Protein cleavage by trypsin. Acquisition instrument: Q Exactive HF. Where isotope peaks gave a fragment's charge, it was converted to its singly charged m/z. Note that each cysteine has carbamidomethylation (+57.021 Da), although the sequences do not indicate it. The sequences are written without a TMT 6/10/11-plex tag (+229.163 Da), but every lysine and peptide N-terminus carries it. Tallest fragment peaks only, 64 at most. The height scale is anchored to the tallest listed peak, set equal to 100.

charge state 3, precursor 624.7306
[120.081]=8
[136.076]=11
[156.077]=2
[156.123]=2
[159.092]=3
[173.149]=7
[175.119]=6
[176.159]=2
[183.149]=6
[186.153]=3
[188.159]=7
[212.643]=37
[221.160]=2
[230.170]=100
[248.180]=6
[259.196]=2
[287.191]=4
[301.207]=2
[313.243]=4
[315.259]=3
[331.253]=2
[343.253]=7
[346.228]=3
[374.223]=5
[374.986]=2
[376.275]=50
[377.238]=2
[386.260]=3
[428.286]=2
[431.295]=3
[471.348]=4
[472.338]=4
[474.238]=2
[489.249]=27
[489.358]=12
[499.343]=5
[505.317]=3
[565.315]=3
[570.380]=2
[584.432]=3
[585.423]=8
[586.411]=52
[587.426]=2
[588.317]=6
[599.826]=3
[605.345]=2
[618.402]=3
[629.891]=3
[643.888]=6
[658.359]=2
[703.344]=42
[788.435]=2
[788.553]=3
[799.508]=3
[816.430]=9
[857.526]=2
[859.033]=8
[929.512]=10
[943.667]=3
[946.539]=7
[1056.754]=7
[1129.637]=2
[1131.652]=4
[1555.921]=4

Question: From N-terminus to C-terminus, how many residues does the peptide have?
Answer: Its length is 11 residues.

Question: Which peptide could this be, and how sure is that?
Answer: ASDVDVLKPLK (prob. 99%)

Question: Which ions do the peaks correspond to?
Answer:
230.170: tag ion
301.207: b1
376.275: y1
471.348: y2-18
472.338: y4^2+
489.358: y2
586.411: y3
643.888: b8^2+
788.435: a6
816.430: b6
929.512: b7
943.667: y4
1056.754: y5

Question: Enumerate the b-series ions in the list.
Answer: b1, b6, b7 and b8.

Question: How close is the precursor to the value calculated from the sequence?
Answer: The calculated m/z equals 624.7306; accordingly, the error equals 0.0 ppm.